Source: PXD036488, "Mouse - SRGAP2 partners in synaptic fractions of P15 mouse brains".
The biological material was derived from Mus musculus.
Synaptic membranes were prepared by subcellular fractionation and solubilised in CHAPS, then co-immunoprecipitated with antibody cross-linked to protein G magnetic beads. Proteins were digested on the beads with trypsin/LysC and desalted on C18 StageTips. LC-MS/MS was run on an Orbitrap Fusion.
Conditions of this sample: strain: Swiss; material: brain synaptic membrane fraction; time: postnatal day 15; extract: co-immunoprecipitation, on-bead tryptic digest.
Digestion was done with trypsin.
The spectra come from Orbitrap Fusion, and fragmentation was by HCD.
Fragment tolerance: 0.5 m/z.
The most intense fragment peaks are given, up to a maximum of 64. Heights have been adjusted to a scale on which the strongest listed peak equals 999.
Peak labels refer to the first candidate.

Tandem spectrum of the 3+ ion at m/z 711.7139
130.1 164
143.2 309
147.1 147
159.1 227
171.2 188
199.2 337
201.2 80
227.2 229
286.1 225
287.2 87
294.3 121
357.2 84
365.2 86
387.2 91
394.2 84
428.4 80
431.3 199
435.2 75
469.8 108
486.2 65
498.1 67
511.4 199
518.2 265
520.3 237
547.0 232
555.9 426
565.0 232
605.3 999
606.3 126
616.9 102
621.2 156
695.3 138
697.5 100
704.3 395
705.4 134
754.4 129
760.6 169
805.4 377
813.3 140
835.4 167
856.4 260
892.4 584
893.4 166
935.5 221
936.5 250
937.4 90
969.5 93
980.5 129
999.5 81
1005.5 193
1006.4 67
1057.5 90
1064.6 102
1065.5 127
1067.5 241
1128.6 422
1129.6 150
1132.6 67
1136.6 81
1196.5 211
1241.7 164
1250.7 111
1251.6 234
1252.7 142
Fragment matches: y2-NH3 286.1; y3-NH3 357.2; b9²⁺ 428.4; y4 431.3; y5 518.2; b11-H2O²⁺ 520.3; b12-H2O²⁺ 555.9; b12²⁺ 565.0; y6 605.3; y6 isotope 606.3; b13²⁺ 621.2; y7 704.3; y7 isotope 705.4; b8 754.4; y8 805.4; y9 892.4; y9 isotope 893.4; b21²⁺ 980.5; y10 1005.5; y10 isotope 1006.4; b11 1057.5; b12 1128.6; b12 isotope 1129.6; b13 1241.7
Suggested sequence: SGSPGRVLTTTALSTVSSGAQR (0.99)
Molecular formula: C87H153N29O33
Calculated monoisotopic mass: 2132.1186 Da
Mass error: +0.6 ppm
Explained intensity: 50%
Organism: Mus musculus
Order not fixed by the main ion series: S1-L8, G19-Q21